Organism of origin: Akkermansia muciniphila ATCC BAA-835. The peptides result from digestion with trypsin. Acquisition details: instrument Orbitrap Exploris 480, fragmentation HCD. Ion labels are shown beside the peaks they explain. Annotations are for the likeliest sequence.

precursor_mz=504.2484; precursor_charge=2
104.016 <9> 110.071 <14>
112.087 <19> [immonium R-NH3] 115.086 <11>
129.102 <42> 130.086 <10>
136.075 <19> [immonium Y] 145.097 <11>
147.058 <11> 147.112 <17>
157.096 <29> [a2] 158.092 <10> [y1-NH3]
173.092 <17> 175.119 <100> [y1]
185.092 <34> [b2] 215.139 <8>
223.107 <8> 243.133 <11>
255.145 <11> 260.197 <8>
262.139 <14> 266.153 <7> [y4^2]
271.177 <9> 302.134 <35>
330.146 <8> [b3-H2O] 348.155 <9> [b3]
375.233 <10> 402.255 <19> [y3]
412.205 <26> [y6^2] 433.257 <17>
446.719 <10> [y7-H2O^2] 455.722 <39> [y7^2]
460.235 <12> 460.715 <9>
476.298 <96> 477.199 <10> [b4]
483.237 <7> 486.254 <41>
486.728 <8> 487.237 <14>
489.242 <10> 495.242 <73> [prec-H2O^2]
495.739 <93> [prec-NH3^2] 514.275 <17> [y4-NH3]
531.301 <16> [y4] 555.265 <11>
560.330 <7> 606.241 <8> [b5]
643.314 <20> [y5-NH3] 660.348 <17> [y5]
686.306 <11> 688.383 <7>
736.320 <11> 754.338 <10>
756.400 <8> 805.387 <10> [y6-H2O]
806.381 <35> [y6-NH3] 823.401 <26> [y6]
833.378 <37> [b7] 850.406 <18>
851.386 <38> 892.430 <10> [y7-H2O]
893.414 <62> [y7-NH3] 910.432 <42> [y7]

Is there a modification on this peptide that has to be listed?
No modification to report.

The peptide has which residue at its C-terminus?
Arginine [R].

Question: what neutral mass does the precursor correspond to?
1006.482 Da, i.e. (m/z − 1.00728) × 2.

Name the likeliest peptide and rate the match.
PSYEEARR (high, 99%)